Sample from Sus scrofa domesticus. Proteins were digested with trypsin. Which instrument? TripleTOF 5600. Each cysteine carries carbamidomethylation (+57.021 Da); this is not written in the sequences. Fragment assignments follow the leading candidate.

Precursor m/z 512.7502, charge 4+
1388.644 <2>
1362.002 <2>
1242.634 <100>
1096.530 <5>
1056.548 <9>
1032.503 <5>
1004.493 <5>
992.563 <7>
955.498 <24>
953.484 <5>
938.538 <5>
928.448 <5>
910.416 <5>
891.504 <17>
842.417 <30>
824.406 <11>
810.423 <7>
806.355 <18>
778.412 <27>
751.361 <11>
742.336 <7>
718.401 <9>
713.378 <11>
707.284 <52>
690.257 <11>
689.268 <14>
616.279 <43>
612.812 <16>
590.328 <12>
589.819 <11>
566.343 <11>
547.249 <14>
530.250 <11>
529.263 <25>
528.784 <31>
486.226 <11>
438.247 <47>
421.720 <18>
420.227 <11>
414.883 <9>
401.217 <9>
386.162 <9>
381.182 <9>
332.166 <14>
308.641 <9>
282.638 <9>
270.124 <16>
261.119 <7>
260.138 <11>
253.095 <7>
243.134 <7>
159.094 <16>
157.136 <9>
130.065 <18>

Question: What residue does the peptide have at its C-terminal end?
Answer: K, lysine.

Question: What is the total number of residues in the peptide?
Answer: A total of 17 residues.

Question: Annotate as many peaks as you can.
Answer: 438.25 = y4; 566.34 = y5; 713.38 = y6; 842.42 = y7; 421.72 = y7++; 955.50 = y8; 1056.55 = y9; 528.78 = y9++; 1242.63 = y10; 414.88 = y10+++; 751.36 = y12++; 332.17 = b3; 547.25 = b5; 707.28 = b6; 806.36 = b7; 824.41 = y7-H2O; 891.50 = y8-CH4SO; 612.81 = y10-H2O++; 689.27 = b6-H2O; 690.26 = b6-NH3; 157.14 = a2; 243.13 = internal IE; 401.22 = internal WTI; 159.09 = imm W

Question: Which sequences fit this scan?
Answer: ALM[+15.9949]TNCVWTIEM[+15.9949]KPGHK
Posterior probability: 99%

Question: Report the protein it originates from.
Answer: Seminal plasma sperm motility inhibitor/spermadhesin AQN-3-like protein (SPMI, A0A4X1SFT7), residues 46 to 62.

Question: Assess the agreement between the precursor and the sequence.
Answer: Calculation gives m/z 512.7495, hence an error of +1.4 ppm.